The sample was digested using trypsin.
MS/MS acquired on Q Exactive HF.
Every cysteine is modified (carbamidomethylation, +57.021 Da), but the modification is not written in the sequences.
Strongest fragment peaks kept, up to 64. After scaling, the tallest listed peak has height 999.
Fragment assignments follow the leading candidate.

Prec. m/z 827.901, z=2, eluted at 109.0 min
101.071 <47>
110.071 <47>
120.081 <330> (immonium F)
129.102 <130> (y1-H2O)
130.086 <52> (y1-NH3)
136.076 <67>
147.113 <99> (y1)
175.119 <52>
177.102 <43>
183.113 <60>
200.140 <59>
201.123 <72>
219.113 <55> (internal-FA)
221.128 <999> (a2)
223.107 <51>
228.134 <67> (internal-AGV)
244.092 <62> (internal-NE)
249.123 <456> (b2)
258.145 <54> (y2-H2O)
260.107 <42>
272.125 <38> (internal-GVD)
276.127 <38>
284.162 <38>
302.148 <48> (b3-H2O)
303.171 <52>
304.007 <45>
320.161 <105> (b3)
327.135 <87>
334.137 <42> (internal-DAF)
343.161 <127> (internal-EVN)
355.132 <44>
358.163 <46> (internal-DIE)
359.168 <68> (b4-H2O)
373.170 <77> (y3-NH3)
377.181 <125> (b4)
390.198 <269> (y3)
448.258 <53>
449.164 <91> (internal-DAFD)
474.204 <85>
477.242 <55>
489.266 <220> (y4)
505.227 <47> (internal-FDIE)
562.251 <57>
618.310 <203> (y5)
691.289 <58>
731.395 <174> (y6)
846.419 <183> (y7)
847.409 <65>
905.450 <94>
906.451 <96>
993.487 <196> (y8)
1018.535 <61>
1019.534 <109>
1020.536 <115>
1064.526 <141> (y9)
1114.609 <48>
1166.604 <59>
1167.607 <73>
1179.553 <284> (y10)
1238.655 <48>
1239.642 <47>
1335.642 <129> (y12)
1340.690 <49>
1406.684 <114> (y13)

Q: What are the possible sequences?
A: TFAGVDAFDIEVNEK (99%)

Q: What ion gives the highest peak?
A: What appears at m/z 221.128 is a2, namely the first 2 residues (TF), charge 1+, minus CO.

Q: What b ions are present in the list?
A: b2, b3 and b4.